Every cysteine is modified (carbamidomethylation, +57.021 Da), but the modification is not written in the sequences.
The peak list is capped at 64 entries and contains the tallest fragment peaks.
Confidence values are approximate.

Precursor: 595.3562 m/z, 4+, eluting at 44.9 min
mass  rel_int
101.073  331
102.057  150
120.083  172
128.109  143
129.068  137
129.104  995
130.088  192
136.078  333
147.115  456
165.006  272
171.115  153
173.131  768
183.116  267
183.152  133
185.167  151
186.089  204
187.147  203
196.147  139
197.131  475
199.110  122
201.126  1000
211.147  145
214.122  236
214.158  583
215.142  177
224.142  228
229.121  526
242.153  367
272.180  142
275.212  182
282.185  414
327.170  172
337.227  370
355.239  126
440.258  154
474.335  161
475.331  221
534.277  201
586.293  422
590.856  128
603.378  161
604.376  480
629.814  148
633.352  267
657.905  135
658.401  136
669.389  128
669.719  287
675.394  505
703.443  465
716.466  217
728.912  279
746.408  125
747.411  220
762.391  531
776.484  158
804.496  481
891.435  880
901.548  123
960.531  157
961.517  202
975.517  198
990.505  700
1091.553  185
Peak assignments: 147.115: y1 | 275.212: y2 | 475.331: y4 | 604.376: y5 | 703.443: y6 | 804.496: y7 | 728.912: y13^2+ | 675.394: y18^3+ | 242.153: b2 | 355.239: b3 | 129.104: y1-H2O | 130.088: y1-NH3 | 224.142: b2-H2O | 337.227: b3-H2O | 776.484: b7-H2O | 657.905: b12-H2O^2+ | 658.401: b12-NH3^2+ | 101.073: a1 | 214.158: a2 | 590.856: precursor-H2O^4+ | 282.185: int. PLA | 327.170: int. PTQ | 440.258: int. IPTQ | 102.057: immonium E
Matches:
1. QIIPTQLKPLAENQTVETVKK | highly likely
PTMs: none | Intensity explained: 41% | Bonds covered: 9 of 20 | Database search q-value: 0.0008 | From protein: Hydrolase (CKN69_07760, A0A7Z8D002) | Location: 216-236 | Organism: Carnobacterium divergens | Measured neutral mass: 2377.396 Da

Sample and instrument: Sample details: material: bacterial cells; medium: meat simulation medium; time: exponential growth phase. The proteins were cleaved with trypsin. Recorded with HCD fragmentation (instrument: Q Exactive HF-X).